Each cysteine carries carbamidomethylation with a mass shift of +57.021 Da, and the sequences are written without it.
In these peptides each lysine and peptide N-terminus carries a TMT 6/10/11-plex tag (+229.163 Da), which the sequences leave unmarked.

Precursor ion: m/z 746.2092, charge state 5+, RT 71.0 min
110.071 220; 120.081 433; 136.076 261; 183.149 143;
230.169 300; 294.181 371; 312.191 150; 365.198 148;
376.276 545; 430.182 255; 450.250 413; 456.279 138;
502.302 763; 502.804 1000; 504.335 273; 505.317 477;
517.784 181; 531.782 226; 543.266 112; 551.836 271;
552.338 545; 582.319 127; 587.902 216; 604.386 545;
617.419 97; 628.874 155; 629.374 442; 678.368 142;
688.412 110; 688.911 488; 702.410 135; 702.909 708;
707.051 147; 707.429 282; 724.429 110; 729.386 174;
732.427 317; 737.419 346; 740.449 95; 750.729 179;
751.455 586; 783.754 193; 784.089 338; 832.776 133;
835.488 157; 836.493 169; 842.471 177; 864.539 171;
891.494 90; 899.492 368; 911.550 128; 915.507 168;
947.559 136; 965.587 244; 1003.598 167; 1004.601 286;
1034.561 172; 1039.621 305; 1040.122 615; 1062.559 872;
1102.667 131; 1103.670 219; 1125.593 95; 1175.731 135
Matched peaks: 376.276 y1; 504.335 y2; 617.419 y3; 891.494 y5; 678.368 b4; 707.051 b14+++; 1125.593 b15++; 750.729 b15+++; 783.754 b16+++; 832.776 b17+++; 120.081 imm(F); 136.076 imm(Y); 230.169 cleaved tag; 784.089 b16+++ isotope
Top candidate: SDFVKDYPRPIMPNMVFIGGINCLQK, probability 90%
PTMs: only the fixed ones
Chemical formula: C161[13C]12H275N38[15N]3O43S3
Theoretical neutral mass: 3726.0068 Da
Error: +0.7 ppm
Backbone bonds with an ion: 9 of 25
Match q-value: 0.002
Observed mass: 3726.010 Da
Residues the ladder does not order: S1-V4, K5-N14, I18-I21, N22-C23

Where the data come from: Sampled organism(s): Mus musculus. Conditions of this sample: strain: C57BL/6N; sex: male and female mixed in TMT set. Cleaved with trypsin. For these measurements the instrument was Orbitrap Exploris 240 and fragmentation was done by HCD.